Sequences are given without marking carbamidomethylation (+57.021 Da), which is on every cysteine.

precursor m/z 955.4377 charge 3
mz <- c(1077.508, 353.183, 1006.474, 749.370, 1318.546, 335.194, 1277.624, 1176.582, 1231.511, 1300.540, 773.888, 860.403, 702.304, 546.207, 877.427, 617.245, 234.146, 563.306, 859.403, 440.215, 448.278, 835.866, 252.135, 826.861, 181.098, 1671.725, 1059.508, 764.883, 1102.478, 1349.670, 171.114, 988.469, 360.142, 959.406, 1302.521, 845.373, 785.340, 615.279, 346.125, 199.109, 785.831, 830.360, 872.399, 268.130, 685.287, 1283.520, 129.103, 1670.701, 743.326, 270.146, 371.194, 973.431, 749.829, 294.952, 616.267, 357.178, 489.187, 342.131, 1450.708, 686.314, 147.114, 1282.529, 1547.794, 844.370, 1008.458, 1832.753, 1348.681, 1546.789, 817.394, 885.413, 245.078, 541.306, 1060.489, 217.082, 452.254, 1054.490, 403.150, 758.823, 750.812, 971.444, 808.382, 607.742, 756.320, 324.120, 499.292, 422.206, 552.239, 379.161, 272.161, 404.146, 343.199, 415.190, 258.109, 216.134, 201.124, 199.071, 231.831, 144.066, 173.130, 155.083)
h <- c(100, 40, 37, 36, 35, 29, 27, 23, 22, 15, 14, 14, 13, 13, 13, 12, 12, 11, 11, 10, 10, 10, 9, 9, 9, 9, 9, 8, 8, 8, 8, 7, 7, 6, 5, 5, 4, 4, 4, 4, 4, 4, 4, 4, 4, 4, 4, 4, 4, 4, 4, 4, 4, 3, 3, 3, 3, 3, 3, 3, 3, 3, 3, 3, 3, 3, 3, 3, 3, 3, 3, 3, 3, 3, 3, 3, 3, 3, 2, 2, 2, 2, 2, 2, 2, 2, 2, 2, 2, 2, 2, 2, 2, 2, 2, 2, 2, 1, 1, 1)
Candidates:
#1 [Acetyl]-TTDEGAKNNEESPTATVAEQGEDITSK (0.99)
PTMs: acetylation on the N-terminus | Monoisotopic mass: 2863.2843 Da | Error: +2.4 ppm | Matched intensity: 74% | Bonds covered: 22 of 26 | Taxon: Homo sapiens | Precursor neutral mass: 2863.291 Da
Fragment matches:
* 129.103 = y(1)-H2O
* 144.066 = b(1)
* 147.114 = y(1)
* 171.114 = int(VA)
* 173.130 = int(TV-CO)
* 181.098 = int(PT-H2O)
* 199.071 = int(TD-H2O)
* 199.109 = int(PT)
* 201.124 = int(TV)
* 216.134 = y(2)-H2O
* 217.082 = int(TD)
* 234.146 = y(2)
* 245.078 = int(DE)
* 252.135 = int(PTA-H2O)
* 258.109 = int(EQ)
* 270.146 = int(PTA)
* 272.161 = int(ATV)
* 335.194 = y(3)
* 342.131 = b(3)-H2O
* 343.199 = int(ATVA)
* 346.125 = int(TDE)
* 357.178 = int(SPTA)
* 360.142 = b(3)
* 371.194 = int(PTAT)
* 403.150 = int(TDEG)
* 448.278 = y(4)
* 489.187 = b(4)
* 546.207 = b(5)
* 563.306 = y(5)
* 607.742 = b(11)-NH3++
* 616.267 = b(11)++
* 617.245 = b(6)
* 749.370 = y(7)
* 749.829 = b(14)-H2O++
* 758.823 = b(14)++
* 764.883 = y(15)-H2O++
* 773.888 = y(15)++
* 785.340 = b(15)-H2O++
* 785.831 = b(15)-NH3++
* 817.394 = y(16)++
* 835.866 = b(16)-H2O++
* 860.403 = y(8)-NH3
* 877.427 = y(8)
* 973.431 = b(9)
* 988.469 = y(9)-H2O
* 1006.474 = y(9)
* 1059.508 = y(10)-H2O
* 1060.489 = y(20)++
* 1077.508 = y(10)
* 1102.478 = b(10)
* 1176.582 = y(11)
* 1231.511 = b(11)
* 1277.624 = y(12)
* 1300.540 = b(12)-H2O
* 1318.546 = b(12)
* 1348.681 = y(13)
* 1671.725 = b(16)-NH3

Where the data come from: The specimen is from Homo sapiens. Proteins were digested with trypsin. These are HCD spectra.